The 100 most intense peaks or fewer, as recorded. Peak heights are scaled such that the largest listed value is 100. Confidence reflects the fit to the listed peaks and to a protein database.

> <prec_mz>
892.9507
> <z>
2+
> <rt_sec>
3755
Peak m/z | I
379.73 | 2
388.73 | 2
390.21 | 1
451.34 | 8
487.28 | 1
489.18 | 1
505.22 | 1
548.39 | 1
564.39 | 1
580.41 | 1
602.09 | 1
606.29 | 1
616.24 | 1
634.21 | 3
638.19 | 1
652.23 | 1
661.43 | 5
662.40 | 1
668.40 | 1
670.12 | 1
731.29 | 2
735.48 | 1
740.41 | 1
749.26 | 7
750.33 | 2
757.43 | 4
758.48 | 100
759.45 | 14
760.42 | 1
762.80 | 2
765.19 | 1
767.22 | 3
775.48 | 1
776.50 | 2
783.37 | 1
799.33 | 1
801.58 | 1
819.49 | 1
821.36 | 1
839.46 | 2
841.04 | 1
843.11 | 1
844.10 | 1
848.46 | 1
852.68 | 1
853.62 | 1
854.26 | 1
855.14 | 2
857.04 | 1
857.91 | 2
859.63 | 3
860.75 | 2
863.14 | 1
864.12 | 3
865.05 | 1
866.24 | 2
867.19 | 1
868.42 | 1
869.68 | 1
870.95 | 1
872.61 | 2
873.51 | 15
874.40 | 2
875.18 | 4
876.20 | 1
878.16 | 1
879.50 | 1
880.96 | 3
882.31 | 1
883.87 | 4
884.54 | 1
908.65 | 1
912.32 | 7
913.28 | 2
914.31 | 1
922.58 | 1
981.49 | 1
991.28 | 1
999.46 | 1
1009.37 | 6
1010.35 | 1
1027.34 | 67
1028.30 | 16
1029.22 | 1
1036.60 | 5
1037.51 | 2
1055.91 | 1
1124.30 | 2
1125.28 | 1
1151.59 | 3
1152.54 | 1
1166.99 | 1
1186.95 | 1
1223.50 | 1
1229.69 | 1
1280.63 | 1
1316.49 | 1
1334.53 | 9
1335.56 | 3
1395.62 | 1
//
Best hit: FIEDEDYDPPIK[TMTpro] (confidence 99%)
Mods: a TMTpro tag on K12; Chemical formula: C76[13C]7H122N14[15N]2O27; Calculated mass: 1783.8841 Da; Precursor mass error: +1.5 ppm; Backbone bonds with an ion: 6 of 11; Taxon: Homo sapiens
Peak annotations:
451.34	y1
634.21	b5
661.43	y3
662.40	y3 iso1
749.26	b6
750.33	b6 iso1
758.48	y4
759.45	y4 iso1
873.51	y5
874.40	y5 iso1
883.87	prec-H2O++
912.32	b7
913.28	b7 iso1
1009.37	b8-H2O
1010.35	b8-H2O iso1
1027.34	b8
1028.30	b8 iso1
1036.60	y6
1037.51	y6 iso1
1151.59	y7
1152.54	y7 iso1
1334.53	b11
1335.56	b11 iso1

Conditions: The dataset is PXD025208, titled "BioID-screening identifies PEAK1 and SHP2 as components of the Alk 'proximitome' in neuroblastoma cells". Species: Homo sapiens. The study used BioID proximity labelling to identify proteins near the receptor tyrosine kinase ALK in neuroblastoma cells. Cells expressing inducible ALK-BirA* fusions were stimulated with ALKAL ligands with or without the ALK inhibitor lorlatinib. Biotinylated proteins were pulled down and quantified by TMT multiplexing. Sample details: strain: neuroblastoma cell line expressing inducible ALK-BirA*; material: cells; extract: streptavidin pull-down of biotinylated proteins. Digestion: trypsin. Instrument used: Orbitrap Fusion Lumos. Fragmentation used: CID. MS2 resolution: low (0.5 m/z tolerance).